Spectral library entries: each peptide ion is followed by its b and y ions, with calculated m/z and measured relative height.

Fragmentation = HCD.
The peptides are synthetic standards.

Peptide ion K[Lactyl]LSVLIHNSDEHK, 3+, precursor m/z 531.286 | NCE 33
moz = 1308.679 h = 0.05 ion = b11
moz = 1092.543 h = 0.22 ion = y9
moz = 979.459 h = 0.34 ion = y8
moz = 866.375 h = 1.00 ion = y7
moz = 729.316 h = 0.70 ion = y6
moz = 696.367 h = 0.31 ion = y12^2
moz = 639.826 h = 0.79 ion = y11^2
moz = 615.273 h = 0.20 ion = y5
moz = 613.392 h = 0.10 ion = b5
moz = 596.309 h = 0.16 ion = y10^2
moz = 590.322 h = 0.05 ion = b10^2
moz = 546.775 h = 0.34 ion = y9^2
moz = 528.241 h = 0.05 ion = y4
moz = 500.308 h = 0.10 ion = b4
moz = 490.233 h = 0.28 ion = y8^2
moz = 433.691 h = 0.63 ion = y7^2
moz = 432.271 h = 0.03 ion = b7^2
moz = 413.214 h = 0.17 ion = y3
moz = 401.239 h = 0.22 ion = b3
moz = 314.207 h = 0.34 ion = b2
moz = 284.172 h = 0.35 ion = y2
moz = 201.123 h = 0.14 ion = b3^2
moz = 147.113 h = 0.42 ion = y1

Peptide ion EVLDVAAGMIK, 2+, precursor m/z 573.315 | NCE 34
moz = 1016.581 h = 0.01 ion = y10
moz = 917.512 h = 0.87 ion = y9
moz = 804.428 h = 1.00 ion = y8
moz = 755.393 h = 0.01 ion = b8
moz = 689.401 h = 0.63 ion = y7
moz = 590.333 h = 0.98 ion = y6
moz = 556.298 h = 0.03 ion = b5
moz = 519.296 h = 0.49 ion = y5
moz = 459.260 h = 0.02 ion = y9^2
moz = 457.229 h = 0.07 ion = b4
moz = 448.259 h = 0.36 ion = y4
moz = 391.237 h = 0.12 ion = y3
moz = 342.202 h = 0.01 ion = b3
moz = 260.197 h = 0.26 ion = y2
moz = 229.118 h = 0.89 ion = b2
moz = 147.113 h = 0.19 ion = y1

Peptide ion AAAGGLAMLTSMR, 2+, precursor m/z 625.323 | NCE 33
moz = 1178.602 h = 0.02 ion = y12
moz = 1107.565 h = 0.29 ion = y11
moz = 1036.528 h = 0.57 ion = y10
moz = 979.506 h = 0.27 ion = y9
moz = 922.485 h = 0.20 ion = y8
moz = 809.401 h = 1.00 ion = y7
moz = 738.364 h = 0.55 ion = y6
moz = 607.323 h = 0.33 ion = y5
moz = 512.283 h = 0.03 ion = b7
moz = 494.239 h = 0.22 ion = y4
moz = 441.246 h = 0.10 ion = b6
moz = 393.191 h = 0.11 ion = y3
moz = 328.162 h = 0.09 ion = b5
moz = 306.159 h = 0.02 ion = y2
moz = 271.140 h = 0.04 ion = b4
moz = 214.119 h = 0.09 ion = b3
moz = 175.119 h = 0.24 ion = y1
moz = 143.081 h = 0.37 ion = b2

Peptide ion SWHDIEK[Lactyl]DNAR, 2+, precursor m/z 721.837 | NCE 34
moz = 1169.555 h = 0.33 ion = y9
moz = 1083.474 h = 0.02 ion = b8
moz = 1032.496 h = 1.00 ion = y8
moz = 917.469 h = 0.59 ion = y7
moz = 804.385 h = 0.38 ion = y6
moz = 768.331 h = 0.04 ion = b6
moz = 678.321 h = 0.04 ion = y10^2
moz = 675.342 h = 0.20 ion = y5
moz = 639.289 h = 0.04 ion = b5
moz = 585.281 h = 0.93 ion = y9^2
moz = 526.204 h = 0.22 ion = b4
moz = 475.226 h = 0.06 ion = y4
moz = 411.178 h = 0.21 ion = b3
moz = 360.199 h = 0.26 ion = y3
moz = 274.119 h = 0.04 ion = b2
moz = 246.156 h = 0.03 ion = y2
moz = 175.119 h = 0.26 ion = y1